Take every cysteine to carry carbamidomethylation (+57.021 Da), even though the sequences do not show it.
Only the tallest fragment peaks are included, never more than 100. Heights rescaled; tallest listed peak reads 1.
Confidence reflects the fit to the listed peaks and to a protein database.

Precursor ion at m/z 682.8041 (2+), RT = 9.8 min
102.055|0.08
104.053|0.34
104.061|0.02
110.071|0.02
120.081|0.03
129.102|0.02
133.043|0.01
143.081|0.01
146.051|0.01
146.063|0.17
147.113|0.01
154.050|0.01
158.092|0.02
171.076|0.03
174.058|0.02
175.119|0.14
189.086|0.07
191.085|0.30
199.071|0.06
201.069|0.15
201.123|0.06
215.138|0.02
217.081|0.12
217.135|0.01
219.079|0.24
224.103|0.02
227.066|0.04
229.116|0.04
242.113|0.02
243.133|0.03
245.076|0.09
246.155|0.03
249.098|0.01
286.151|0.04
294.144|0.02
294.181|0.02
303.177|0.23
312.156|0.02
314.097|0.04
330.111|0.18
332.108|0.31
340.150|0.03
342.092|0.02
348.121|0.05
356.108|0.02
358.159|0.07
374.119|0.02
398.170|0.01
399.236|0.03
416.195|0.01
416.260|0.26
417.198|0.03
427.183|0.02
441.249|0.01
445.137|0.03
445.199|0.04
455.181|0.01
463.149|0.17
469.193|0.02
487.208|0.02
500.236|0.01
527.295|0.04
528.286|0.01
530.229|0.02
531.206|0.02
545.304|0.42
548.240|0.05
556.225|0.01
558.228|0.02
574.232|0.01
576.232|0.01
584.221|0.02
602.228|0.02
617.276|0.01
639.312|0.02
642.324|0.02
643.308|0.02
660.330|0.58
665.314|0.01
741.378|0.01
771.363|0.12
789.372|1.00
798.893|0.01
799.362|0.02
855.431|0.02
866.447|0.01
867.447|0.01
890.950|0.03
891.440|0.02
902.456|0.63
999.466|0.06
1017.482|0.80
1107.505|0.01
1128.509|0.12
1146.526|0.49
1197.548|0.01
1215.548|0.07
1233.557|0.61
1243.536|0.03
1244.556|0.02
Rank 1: MSEDLEDELGAR (prob. 99%)
Calculated monoisotopic mass: 1363.5926 Da | Share of listed intensity explained: 89% | Bonds covered: 11 of 11 | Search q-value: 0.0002 | Measured neutral mass: 1363.594 Da | Order not fixed by the main ion series: none
Fragment assignments:
E immonium 102.055
M immonium 104.053
y1-17 158.092
y1 175.119
internal SE-28 189.086
a2 191.085
internal SE-18 199.071
b2-18 201.069
internal DL-28 201.123
internal LE-28 215.138
internal SE 217.081
b2 219.079
internal ED-18 227.066
internal DL 229.116
internal LE 243.133
internal ED 245.076
y2 246.155
y3-17 286.151
y3 303.177
internal SED-18 314.097
b3-18 330.111
internal SED 332.108
internal EDL-18 340.150
b3 348.121
internal EDE-18 356.108
internal EDL 358.159
internal EDE 374.119
y4-17 399.236
y4 416.260
b4-18 445.137
b4 463.149
y9-18^2+ 500.236
y5-18 527.295
y5 545.304
a5 548.240
b5 576.232
y11^2+ 617.276
y6-18 642.324
y6-17 643.308
y6 660.330
y7-18 771.363
y7 789.372
y8 902.456
y9-18 999.466
y9 1017.482
y10-18 1128.509
y10 1146.526
y11-18 1215.548
y11 1233.557

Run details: Peptides were produced with trypsin as the protease. Data acquired on Orbitrap Fusion Lumos.